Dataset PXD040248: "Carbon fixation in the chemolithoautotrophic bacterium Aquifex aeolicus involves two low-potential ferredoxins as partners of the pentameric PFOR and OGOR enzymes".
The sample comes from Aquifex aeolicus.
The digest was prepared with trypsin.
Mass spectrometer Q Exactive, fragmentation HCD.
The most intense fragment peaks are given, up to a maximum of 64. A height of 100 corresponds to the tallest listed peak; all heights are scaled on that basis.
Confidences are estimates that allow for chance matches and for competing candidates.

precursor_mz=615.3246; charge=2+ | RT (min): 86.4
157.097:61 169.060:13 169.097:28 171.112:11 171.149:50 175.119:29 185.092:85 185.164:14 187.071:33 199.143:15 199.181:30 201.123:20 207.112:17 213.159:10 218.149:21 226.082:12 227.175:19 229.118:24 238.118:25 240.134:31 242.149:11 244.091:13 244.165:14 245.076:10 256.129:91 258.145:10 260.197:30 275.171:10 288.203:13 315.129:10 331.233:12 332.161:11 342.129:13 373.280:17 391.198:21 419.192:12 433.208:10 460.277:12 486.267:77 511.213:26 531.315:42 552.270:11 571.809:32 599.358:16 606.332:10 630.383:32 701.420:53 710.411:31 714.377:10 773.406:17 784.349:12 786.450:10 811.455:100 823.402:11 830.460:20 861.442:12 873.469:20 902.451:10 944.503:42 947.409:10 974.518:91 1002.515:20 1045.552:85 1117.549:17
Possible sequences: {"SPAYTSSYLLK": "99%"}
PTMs: none
Chemical formula: C57H88N12O18
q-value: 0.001
Species: Aquifex aeolicus
Peptide ends: one end was not made by the enzyme
Order not fixed by the main ion series: S6-Y8, L10-K11
Peaks accounted for:
157.097 61 a(2)
169.060 13 unassigned
169.097 28 unassigned
171.112 11 unassigned
171.149 50 unassigned
175.119 29 unassigned
185.092 85 b(2)
185.164 14 unassigned
187.071 33 unassigned
199.143 15 unassigned
199.181 30 unassigned
201.123 20 unassigned
207.112 17 unassigned
213.159 10 unassigned
218.149 21 unassigned
226.082 12 unassigned
227.175 19 unassigned
229.118 24 unassigned
238.118 25 b(3)-18
240.134 31 unassigned
242.149 11 unassigned
244.091 13 unassigned
244.165 14 unassigned
245.076 10 unassigned
256.129 91 b(3)
258.145 10 unassigned
260.197 30 y(2)
275.171 10 unassigned
288.203 13 unassigned
315.129 10 unassigned
331.233 12 unassigned
332.161 11 internal PAY
342.129 13 unassigned
373.280 17 y(3)
391.198 21 a(4)
419.192 12 b(4)
433.208 10 internal PAYT
460.277 12 unassigned
486.267 77 unassigned
511.213 26 unassigned
531.315 42 unassigned
552.270 11 unassigned
571.809 32 y(10)^2+
599.358 16 unassigned
606.332 10 unassigned
630.383 32 unassigned
701.420 53 unassigned
710.411 31 y(6)
714.377 10 unassigned
773.406 17 unassigned
784.349 12 unassigned
786.450 10 unassigned
811.455 100 y(7)
823.402 11 unassigned
830.460 20 unassigned
861.442 12 unassigned
873.469 20 unassigned
902.451 10 unassigned
944.503 42 unassigned
947.409 10 unassigned
974.518 91 y(8)
1002.515 20 unassigned
1045.552 85 y(9)
1117.549 17 unassigned